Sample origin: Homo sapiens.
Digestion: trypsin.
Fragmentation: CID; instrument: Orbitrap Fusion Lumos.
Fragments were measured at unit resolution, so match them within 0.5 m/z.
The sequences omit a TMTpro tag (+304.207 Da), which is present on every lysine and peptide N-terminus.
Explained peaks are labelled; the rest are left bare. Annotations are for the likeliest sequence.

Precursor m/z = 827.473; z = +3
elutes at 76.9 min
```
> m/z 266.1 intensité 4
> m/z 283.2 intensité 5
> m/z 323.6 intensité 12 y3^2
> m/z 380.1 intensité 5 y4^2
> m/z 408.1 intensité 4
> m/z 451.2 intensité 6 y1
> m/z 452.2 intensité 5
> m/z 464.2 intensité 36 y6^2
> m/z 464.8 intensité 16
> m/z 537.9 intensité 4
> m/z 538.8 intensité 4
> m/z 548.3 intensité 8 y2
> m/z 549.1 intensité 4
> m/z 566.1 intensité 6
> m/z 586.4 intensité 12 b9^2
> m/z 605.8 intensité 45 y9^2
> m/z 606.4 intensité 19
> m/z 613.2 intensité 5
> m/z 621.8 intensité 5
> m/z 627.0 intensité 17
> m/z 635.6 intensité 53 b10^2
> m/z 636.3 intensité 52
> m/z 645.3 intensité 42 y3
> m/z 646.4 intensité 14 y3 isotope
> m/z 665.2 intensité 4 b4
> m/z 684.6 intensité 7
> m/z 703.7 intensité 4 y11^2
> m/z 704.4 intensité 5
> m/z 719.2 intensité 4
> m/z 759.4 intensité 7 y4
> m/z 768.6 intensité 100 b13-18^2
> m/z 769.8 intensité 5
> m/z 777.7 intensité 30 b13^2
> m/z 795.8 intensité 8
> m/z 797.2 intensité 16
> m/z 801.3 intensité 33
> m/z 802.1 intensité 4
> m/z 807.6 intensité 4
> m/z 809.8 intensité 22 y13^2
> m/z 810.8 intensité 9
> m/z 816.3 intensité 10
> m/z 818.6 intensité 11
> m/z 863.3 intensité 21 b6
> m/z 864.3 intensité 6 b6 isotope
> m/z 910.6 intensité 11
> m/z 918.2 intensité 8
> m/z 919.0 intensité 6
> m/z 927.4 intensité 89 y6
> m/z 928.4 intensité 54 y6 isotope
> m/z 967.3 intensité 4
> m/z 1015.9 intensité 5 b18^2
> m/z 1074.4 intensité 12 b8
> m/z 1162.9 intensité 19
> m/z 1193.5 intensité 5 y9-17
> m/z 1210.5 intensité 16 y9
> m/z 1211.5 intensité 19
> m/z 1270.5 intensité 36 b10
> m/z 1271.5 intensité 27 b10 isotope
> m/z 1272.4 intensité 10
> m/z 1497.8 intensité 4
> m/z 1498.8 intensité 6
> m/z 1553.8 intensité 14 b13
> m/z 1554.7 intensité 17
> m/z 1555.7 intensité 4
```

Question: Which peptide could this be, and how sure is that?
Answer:
1. TATSPTPNPVPSVPANPPK, 0.99

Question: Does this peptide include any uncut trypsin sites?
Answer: None.

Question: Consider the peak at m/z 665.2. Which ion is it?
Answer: Assignment for m/z 665.2: b4, i.e. the first 4 residues (TATS), charge 1+.

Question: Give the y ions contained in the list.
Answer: y1, y2, y3, y4, y6, y9, y11 and y13.